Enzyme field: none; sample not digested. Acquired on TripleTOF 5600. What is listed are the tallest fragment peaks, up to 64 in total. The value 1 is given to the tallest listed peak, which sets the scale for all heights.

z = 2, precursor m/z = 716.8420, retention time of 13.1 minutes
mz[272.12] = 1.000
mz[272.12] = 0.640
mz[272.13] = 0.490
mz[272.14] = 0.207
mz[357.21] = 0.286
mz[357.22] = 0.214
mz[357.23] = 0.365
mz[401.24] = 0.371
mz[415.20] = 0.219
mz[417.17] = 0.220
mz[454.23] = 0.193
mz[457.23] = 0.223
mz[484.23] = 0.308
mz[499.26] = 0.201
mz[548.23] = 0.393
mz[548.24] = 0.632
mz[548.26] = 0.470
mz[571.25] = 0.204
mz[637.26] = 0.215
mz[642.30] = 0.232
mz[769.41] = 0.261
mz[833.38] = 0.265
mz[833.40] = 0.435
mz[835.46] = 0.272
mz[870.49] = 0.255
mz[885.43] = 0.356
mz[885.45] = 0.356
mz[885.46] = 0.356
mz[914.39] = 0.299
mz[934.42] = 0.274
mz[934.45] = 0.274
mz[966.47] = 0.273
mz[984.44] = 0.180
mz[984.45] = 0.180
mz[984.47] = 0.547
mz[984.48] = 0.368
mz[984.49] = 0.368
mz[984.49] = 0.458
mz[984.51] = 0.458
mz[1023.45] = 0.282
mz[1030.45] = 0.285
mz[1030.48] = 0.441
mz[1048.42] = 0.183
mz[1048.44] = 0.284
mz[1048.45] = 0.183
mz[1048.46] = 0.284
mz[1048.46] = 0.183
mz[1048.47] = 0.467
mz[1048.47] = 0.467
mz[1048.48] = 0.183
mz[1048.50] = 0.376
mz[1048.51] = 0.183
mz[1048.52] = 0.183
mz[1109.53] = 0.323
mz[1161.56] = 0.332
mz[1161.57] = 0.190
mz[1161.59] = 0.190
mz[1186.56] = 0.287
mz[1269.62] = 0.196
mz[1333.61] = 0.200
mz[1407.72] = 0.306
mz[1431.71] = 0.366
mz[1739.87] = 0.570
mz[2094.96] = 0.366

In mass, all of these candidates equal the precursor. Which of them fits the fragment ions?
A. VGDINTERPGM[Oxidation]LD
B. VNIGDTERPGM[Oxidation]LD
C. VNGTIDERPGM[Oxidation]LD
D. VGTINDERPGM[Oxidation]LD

Select A (VGDINTERPGM[Oxidation]LD). Matching b and y ions: 10 for A, 7 for B, 5 for C and 5 for D.

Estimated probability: 0.95
Annotation:
272.12	b3
499.26	b5
548.24	y5
833.38	y7
885.45	b8
934.42	y8
984.47	y9-CH4SO
1030.45	y9-H2O
1048.47	y9
1161.56	y10
1186.56	b11
1269.62	y12-CH4SO
1333.61	y12